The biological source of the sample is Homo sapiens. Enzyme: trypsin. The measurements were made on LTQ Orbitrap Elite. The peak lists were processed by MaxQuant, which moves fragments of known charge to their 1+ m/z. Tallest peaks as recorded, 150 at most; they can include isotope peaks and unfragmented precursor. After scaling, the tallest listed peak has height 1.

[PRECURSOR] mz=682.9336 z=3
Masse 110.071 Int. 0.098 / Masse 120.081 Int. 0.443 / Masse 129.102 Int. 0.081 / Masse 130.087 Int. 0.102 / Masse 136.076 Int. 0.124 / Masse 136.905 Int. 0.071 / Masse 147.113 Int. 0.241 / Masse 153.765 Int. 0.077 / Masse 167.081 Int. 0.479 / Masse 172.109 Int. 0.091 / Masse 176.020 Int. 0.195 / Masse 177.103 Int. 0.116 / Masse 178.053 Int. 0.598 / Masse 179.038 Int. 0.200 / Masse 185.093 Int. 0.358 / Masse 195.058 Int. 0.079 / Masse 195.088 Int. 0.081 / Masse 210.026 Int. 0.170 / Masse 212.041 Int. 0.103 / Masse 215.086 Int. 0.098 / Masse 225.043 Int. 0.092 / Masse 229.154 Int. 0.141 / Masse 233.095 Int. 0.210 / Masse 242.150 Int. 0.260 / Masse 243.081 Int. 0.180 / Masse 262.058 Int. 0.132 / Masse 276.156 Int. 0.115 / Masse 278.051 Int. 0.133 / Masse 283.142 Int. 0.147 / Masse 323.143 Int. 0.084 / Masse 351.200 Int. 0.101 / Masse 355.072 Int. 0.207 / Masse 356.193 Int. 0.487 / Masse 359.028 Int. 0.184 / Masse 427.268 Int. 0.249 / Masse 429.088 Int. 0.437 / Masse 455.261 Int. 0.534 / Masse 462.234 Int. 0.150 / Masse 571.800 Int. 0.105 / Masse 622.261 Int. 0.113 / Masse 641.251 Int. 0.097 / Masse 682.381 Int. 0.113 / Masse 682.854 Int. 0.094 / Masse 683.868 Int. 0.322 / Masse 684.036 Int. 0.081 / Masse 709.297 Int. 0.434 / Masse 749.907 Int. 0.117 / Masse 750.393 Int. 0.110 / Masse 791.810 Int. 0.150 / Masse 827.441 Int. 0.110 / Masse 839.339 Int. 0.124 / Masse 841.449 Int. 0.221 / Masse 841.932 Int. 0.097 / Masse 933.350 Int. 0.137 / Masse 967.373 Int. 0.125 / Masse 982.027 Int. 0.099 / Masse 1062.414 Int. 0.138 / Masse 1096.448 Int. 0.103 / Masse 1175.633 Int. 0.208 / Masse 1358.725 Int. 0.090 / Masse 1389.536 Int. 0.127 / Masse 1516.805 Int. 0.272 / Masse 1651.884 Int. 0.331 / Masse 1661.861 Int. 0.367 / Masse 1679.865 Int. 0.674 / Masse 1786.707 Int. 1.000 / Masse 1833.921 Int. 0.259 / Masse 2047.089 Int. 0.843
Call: EMGFGHYEEEESC[+57.0215]WEK - 0.99
Monoisotopic mass: 2045.7771 Da | Precursor error: +0.9 ppm | Source protein: Peptidyl-prolyl cis-trans isomerase-like 4 (PPIL4, Q8WUA2) | Residues: 414-429 | Precursor neutral mass: 2045.779 Da | Stretches of unproven order: E1-M2, G3-F4, G5-E9
Fragment assignments: 147.113 (y1) | 276.156 (y2) | 462.234 (y3) | 622.261 (y4) | 709.297 (y5) | 967.373 (y7) | 791.810 (y12²⁺) | 1786.707 (y14) | 129.102 (y1-H2O) | 130.087 (y1-NH3) | 243.081 (b2-H2O) | 641.251 (b6-H2O) | 933.350 (b8-H2O) | 233.095 (a2) | 110.071 (imm(H)) | 120.081 (imm(F)) | 136.076 (imm(Y))